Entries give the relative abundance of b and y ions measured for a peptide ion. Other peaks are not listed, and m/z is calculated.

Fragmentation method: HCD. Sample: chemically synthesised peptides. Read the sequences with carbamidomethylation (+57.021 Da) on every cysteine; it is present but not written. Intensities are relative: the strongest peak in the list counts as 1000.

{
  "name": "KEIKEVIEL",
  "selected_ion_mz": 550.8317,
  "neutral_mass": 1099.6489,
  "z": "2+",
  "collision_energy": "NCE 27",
  "msms": {"132.102": [269, "y1"], "258.145": [57, "b2"], "261.145": [278, "y2"], "364.221": [35, "b6++"], "371.229": [208, "b3"], "374.229": [96, "y3"], "420.763": [166, "b7++"], "485.284": [609, "b8++"], "499.324": [81, "b4"], "602.340": [19, "y5"], "628.366": [77, "b5"], "727.435": [407, "b6"], "730.435": [112, "y6"], "840.519": [1000, "b7"], "843.519": [206, "y7"], "969.562": [373, "b8"], "972.561": [250, "y8"]}
}

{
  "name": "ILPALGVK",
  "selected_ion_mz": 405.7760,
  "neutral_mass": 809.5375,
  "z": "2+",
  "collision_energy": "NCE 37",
  "msms": {"147.113": [563, "y1"], "227.175": [161, "b2"], "246.181": [186, "y2"], "292.692": [268, "y6++"], "303.203": [752, "y3"], "416.287": [762, "y4"], "487.324": [596, "y5"], "584.377": [1000, "y6"], "697.461": [39, "y7"]}
}

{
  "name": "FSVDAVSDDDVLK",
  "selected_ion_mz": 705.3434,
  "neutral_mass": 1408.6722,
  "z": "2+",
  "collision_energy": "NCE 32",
  "msms": {"147.113": [78, "y1"], "235.108": [419, "b2"], "260.197": [156, "y2"], "334.176": [16, "b3"], "359.265": [99, "y3"], "449.203": [121, "b4"], "474.292": [104, "y4"], "520.240": [60, "b5"], "589.319": [175, "y5"], "619.309": [17, "b6"], "704.346": [136, "y6"], "791.378": [1000, "y7"], "890.447": [551, "y8"], "961.484": [448, "y9"], "1051.422": [12, "b10"], "1076.511": [774, "y10"], "1175.579": [262, "y11"], "1262.611": [150, "y12"]}
}

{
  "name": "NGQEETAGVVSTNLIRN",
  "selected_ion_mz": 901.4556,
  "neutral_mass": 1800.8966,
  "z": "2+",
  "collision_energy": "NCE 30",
  "msms": {"133.061": [47, "y1"], "172.072": [55, "b2"], "289.162": [233, "y2"], "300.130": [330, "b3"], "402.246": [109, "y3"], "429.173": [189, "b4"], "515.330": [85, "y4"], "558.215": [82, "b5"], "629.373": [116, "y5"], "659.263": [42, "b6"], "730.300": [53, "b7"], "730.421": [144, "y6"], "817.453": [673, "y7"], "835.429": [36, "b16++"], "886.390": [66, "b9"], "916.521": [881, "y8"], "1015.589": [180, "y9"], "1072.611": [1000, "y10"], "1143.648": [456, "y11"], "1244.696": [423, "y12"], "1373.738": [233, "y13"], "1502.781": [208, "y14"]}
}

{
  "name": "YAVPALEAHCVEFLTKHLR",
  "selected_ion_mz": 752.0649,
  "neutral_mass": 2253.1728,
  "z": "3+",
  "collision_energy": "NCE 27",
  "msms": {"175.119": [26, "y1"], "235.108": [455, "b2"], "288.203": [11, "y2"], "334.176": [97, "b3"], "425.262": [20, "y3"], "457.782": [16, "y7++"], "553.357": [15, "y4"], "651.853": [33, "y10++"], "654.405": [18, "y5"], "720.382": [52, "y11++"], "755.901": [45, "y12++"], "820.422": [59, "y13++"], "876.964": [68, "y14++"], "912.483": [74, "y15++"], "961.009": [1000, "y16++"], "1010.543": [79, "y17++"], "1043.600": [13, "y8"], "1046.062": [26, "y18++"], "1302.699": [20, "y10"], "1510.795": [15, "y12"]}
}